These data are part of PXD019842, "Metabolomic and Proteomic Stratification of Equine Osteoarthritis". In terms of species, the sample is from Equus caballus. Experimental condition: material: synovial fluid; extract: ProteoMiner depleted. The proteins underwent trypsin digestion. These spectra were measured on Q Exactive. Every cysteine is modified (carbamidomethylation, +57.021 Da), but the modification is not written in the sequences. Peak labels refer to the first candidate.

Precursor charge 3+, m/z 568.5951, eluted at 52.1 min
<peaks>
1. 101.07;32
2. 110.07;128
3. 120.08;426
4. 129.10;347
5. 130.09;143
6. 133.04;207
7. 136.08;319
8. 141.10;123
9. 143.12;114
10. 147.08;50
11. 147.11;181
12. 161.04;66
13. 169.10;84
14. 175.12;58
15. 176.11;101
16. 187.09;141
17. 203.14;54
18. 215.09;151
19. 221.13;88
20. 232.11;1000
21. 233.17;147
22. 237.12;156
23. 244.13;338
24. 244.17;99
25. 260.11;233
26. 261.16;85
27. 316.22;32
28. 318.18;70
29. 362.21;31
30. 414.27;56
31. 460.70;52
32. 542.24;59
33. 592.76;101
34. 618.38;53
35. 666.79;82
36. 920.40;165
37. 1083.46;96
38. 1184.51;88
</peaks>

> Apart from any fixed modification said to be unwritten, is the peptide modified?
Yes (deamidation on N12).

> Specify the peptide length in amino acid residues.
The peptide is 15 residues long.

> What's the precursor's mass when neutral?
Using (m/z − 1.00728) × 3, the mass is 1702.763 Da.

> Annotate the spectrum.
* 147.11 = y(1)
* 261.16 = y(2)
* 318.18 = y(3)
* 920.40 = y(9)
* 460.70 = y(9)(2+)
* 1083.46 = y(10)
* 542.24 = y(10)(2+)
* 1184.51 = y(11)
* 592.76 = y(11)(2+)
* 260.11 = b(2)
* 129.10 = y(1)-18
* 130.09 = y(1)-17
* 244.13 = y(2)-17
* 133.04 = a(1)
* 232.11 = a(2)
* 362.21 = LFT internal
* 120.08 = F immonium
* 136.08 = Y immonium

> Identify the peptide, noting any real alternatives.
CVLFTYGGCRGN[Deamidated]GNK
Conf.: fairly confident, 90%
Could also be: n/a

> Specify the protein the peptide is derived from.
Inter-alpha-trypsin inhibitor (P04365), residues 88 to 102; number of other genes with the same peptide: 1.

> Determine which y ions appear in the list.
y1, y2, y3, y9, y10 and y11.

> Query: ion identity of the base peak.
m/z 232.11: a(2), the first 2 residues (CV), charge 1+, minus CO.